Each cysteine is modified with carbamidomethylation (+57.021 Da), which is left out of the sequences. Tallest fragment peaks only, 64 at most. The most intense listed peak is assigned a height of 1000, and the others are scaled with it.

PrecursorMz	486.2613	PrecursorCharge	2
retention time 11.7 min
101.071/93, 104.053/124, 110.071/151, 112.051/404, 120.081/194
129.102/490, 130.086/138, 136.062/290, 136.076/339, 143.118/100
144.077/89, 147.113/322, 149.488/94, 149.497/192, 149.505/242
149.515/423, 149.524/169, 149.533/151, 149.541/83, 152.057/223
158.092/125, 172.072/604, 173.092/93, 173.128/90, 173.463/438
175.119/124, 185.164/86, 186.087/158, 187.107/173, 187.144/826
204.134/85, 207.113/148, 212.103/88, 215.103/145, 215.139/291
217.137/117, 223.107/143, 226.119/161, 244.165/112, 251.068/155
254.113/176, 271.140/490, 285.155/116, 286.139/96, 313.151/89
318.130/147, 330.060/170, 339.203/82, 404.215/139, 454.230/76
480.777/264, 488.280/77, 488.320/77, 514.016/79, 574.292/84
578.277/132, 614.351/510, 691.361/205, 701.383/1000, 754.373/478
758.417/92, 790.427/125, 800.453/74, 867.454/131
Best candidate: NGVSPIQEK
Probability correct: 99%
Not ruled out: nothing close
Modifications: none
Theoretical neutral mass: 970.5084 Da
Precursor error: -0.3 ppm
Matched intensity: 31%
Bonds covered: 5 of 8
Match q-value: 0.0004
Observed mass: 970.508 Da
Order taken from the database: N1-G2, P5-I6, Q7-E8
Assigned peaks:
101.071/93 (Imm-Q), 104.053/124 (none), 110.071/151 (none), 112.051/404 (none), 120.081/194 (none)
129.102/490 (y1-H2O), 130.086/138 (y1-NH3), 136.062/290 (none), 136.076/339 (none), 143.118/100 (none)
144.077/89 (a2), 147.113/322 (y1), 149.488/94 (none), 149.497/192 (none), 149.505/242 (none)
149.515/423 (none), 149.524/169 (none), 149.533/151 (none), 149.541/83 (none), 152.057/223 (none)
158.092/125 (none), 172.072/604 (b2), 173.092/93 (none), 173.128/90 (none), 173.463/438 (none)
175.119/124 (none), 185.164/86 (none), 186.087/158 (none), 187.107/173 (none), 187.144/826 (none)
204.134/85 (none), 207.113/148 (none), 212.103/88 (none), 215.103/145 (none), 215.139/291 (none)
217.137/117 (none), 223.107/143 (none), 226.119/161 (none), 244.165/112 (none), 251.068/155 (none)
254.113/176 (b3-NH3), 271.140/490 (b3), 285.155/116 (none), 286.139/96 (none), 313.151/89 (none)
318.130/147 (none), 330.060/170 (none), 339.203/82 (internal PIQ), 404.215/139 (y3), 454.230/76 (none)
480.777/264 (none), 488.280/77 (none), 488.320/77 (none), 514.016/79 (none), 574.292/84 (none)
578.277/132 (none), 614.351/510 (y5), 691.361/205 (none), 701.383/1000 (y6), 754.373/478 (none)
758.417/92 (none), 790.427/125 (none), 800.453/74 (y7), 867.454/131 (none)

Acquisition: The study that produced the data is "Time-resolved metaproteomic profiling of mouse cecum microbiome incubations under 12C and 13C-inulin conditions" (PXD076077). Protease: trypsin. Note that the data were acquired on Orbitrap Fusion with HCD fragmentation.